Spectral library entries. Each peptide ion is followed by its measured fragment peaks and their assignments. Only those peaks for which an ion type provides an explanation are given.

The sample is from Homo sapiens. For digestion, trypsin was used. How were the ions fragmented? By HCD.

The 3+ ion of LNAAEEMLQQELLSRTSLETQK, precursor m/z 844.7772
101.072:126 immonium Q;102.056:125 immonium E;104.054:83 immonium M;129.103:389 y1-H2O;130.087:192 y1-NH3;147.114:396 y1;183.114:243 int LS-H2O;186.088:150 int NA;200.141:125 a2;201.088:96 int AE
201.125:117 int LS;211.109:221 b2-NH3;215.140:192 int EL-CO;228.136:999 b2;231.098:84 int ET;242.152:89 int LQ;243.135:84 int EL;257.126:131 int QQ;258.147:175 y2-NH3;259.093:100 int EE
299.173:529 b3;353.183:84 b4-NH3;376.221:150 y3;386.168:71 int QQE;499.252:72 b5;505.266:80 y4;766.924:150 y13(2+);830.951:148 y14(2+);887.495:323 y15(2+);953.017:280 y16(2+)
1017.538:334 y17(2+);1082.057:400 y18(2+);1117.582:308 y19(2+);1153.098:263 y20(2+);1153.599:415 y20(2+) M+1
Match probability: 99%